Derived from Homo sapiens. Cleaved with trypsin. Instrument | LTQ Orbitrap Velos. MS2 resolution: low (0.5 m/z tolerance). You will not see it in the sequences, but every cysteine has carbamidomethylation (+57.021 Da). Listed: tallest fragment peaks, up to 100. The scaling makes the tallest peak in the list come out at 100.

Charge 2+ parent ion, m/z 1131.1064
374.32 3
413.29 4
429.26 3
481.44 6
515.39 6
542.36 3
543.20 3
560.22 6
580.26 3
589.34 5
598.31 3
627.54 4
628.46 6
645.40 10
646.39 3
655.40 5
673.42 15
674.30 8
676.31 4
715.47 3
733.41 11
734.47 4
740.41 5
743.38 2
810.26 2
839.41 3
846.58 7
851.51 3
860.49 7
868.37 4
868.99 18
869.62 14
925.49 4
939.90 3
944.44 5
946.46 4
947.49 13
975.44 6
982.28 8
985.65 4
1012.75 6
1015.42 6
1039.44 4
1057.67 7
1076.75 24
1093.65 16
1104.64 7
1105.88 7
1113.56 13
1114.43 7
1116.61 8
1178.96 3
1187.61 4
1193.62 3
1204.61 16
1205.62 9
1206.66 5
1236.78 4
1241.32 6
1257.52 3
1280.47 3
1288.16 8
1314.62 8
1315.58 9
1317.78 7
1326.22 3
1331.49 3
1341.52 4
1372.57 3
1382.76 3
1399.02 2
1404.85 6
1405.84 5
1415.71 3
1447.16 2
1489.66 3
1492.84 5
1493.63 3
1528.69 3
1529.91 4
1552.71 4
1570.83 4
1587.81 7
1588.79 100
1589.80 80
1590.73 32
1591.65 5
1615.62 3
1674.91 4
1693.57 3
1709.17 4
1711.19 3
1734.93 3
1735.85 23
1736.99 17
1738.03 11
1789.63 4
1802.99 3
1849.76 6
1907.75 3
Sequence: LGELLFPSSLAGETLGSFSGLR[+10.0083], probability 99%
Formula: C96[13C]6H163N21[15N]4O32
Error: +0.2 ppm
Share of listed intensity explained: 53%
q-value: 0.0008
From protein: Nuclear pore complex protein Nup214 (NUP214, P35658)
Order not fixed by the main ion series: L1-L4, P7-S8, A11-G12, F18-R22
Fragment matches:
- 413.29: b4
- 589.34: y5
- 645.40: a6
- 655.40: b6-18
- 673.42: b6
- 674.30: b6 13C
- 676.31: y6
- 733.41: y7
- 734.47: y7 13C
- 839.41: b8-18
- 846.58: y8
- 944.44: b9
- 947.49: y9
- 1057.67: b10
- 1076.75: y10
- 1116.61: y11-17
- 1187.61: y12-17
- 1204.61: y12
- 1205.62: y12 13C
- 1314.62: b13
- 1315.58: b13 13C
- 1317.78: y13
- 1404.85: y14
- 1405.84: y14 13C
- 1415.71: b14
- 1570.83: y16-18
- 1588.79: y16
- 1589.80: y16 13C
- 1735.85: y17
- 1736.99: y17 13C